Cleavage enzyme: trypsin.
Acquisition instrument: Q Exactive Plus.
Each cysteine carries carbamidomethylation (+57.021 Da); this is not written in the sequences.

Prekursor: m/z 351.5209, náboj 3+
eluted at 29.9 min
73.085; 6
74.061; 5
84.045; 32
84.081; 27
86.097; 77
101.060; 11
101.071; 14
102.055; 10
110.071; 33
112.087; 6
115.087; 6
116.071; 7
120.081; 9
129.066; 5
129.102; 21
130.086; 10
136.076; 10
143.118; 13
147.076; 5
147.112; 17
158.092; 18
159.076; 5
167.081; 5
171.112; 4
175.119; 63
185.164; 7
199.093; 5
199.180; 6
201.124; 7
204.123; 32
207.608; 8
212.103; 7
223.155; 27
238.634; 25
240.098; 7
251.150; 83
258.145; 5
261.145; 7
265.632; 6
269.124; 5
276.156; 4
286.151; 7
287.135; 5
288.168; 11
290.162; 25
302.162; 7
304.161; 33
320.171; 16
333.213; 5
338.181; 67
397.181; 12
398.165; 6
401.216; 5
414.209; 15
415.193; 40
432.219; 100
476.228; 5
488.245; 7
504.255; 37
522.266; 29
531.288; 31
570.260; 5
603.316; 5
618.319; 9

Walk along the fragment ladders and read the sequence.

From precursor m/z 351.5209 and charge 3+, the neutral mass comes to 1051.541 Da.

Starting from water plus a proton (19.018), the y series reads from the C-terminus:
y1 175.119: +156.101 = R
y2 304.161: +129.042 = E
y3 432.219: +128.058 = Q
y4 531.288: +99.069 = V
y5 618.319: +87.031 = S
Gap between the last y ion and the whole peptide (MH+): 434.23 = residues left unassigned

b-ion series, N-terminus onward, starting at 1.007 (a proton):
b2 251.150: +250.143 = maybe H + L/I; order not shown
b3 338.181: +87.031 = S
b5 522.266: +184.085 = maybe P + S; order not shown

From b 338.181, y 618.319 and the neutral mass: 97.06 = P

These steps get as far as [250.143 Da]SPSVQER, leaving the gaps open.

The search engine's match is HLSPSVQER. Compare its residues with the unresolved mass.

The gap of 250.143 is HL, calculated 250.143.
The peptide's calculated mass is 1051.541 Da.

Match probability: 0.99
Identified fragments: {"84.045": "imm E-H2O", "86.097": "imm L/I", "101.071": "imm Q", "102.055": "imm E", "110.071": "imm H", "112.087": "imm R-NH3", "158.092": "y1-NH3", "175.119": "y1", "201.124": "internal LS", "207.608": "y3-H2O++", "223.155": "a2", "251.150": "b2", "286.151": "y2-H2O", "287.135": "y2-NH3", "304.161": "y2", "320.171": "b3-H2O", "338.181": "b3", "414.209": "y3-H2O", "415.193": "y3-NH3", "432.219": "y3", "504.255": "b5-H2O", "522.266": "b5", "531.288": "y4", "618.319": "y5"}